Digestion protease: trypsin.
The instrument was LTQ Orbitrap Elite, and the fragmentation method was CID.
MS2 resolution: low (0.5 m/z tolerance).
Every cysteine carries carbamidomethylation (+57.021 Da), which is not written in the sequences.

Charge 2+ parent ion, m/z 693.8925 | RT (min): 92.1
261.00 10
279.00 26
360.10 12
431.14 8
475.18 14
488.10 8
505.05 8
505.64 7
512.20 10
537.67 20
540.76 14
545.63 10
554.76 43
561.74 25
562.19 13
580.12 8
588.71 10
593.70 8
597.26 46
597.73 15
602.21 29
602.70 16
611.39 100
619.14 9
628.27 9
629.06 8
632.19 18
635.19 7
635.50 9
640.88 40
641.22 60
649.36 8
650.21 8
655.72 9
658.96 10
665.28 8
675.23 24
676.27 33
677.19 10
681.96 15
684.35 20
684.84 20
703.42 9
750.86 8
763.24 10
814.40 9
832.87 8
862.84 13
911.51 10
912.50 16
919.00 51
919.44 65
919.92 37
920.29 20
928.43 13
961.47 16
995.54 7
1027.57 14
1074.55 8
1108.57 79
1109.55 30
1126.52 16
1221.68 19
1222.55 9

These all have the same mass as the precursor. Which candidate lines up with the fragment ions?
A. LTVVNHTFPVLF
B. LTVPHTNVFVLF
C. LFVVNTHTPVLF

C

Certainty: 99%
Explained peaks: y2 at 279.00, b3 at 360.10, a4 at 431.14, y4 at 475.18, b10^2+ or y10-H2O^2+ at 554.76, b11^2+ at 611.39, p-H2O^2+ at 684.84, y7 at 814.40, b8 at 912.50, y8 at 928.43, y9 at 1027.57, b10 at 1108.57, y10 at 1126.52, b11 at 1221.68, b11 M+1 at 1222.55